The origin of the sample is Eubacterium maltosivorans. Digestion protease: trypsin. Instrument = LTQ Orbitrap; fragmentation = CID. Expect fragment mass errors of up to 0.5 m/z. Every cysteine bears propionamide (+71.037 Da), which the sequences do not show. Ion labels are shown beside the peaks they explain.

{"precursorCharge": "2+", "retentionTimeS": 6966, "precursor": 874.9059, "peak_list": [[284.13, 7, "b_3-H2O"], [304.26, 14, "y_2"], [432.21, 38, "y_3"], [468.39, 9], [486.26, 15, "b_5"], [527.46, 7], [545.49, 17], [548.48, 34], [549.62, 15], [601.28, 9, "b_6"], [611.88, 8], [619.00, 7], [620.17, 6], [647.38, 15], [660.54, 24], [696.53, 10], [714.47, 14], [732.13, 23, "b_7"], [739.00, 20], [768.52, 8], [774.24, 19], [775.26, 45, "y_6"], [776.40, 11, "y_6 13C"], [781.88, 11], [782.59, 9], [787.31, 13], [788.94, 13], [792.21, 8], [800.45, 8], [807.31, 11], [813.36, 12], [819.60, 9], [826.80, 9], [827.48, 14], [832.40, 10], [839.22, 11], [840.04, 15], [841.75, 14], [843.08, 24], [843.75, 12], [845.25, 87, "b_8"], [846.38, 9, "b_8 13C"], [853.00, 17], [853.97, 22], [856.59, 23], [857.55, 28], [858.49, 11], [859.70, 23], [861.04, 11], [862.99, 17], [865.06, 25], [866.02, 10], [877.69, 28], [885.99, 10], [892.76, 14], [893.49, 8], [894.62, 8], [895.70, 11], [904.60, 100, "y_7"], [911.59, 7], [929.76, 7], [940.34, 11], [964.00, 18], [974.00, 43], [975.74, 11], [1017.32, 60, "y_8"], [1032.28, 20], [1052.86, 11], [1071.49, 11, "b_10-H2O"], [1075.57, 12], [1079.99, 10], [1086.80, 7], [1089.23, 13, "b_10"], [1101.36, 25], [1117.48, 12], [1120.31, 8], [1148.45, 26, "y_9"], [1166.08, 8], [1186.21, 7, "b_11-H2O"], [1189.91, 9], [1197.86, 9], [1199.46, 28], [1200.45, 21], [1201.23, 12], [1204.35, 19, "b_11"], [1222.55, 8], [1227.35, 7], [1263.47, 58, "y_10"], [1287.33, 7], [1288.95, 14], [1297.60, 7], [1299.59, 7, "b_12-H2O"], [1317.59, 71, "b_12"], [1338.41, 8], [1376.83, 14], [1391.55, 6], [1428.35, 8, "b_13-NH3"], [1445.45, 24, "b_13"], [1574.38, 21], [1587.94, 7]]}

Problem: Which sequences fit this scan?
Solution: AETAIDMLEDDLQER
Reliability: very strong
Also possible: -

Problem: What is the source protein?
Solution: phosphoenolpyruvate--glycerone phosphotransferase (CPZ25_014545, A0A4P9CCB3), residues 77 to 91.

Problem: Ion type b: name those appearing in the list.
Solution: b5, b6, b7, b8, b10, b11, b12 and b13.

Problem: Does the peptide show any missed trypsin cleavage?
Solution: None.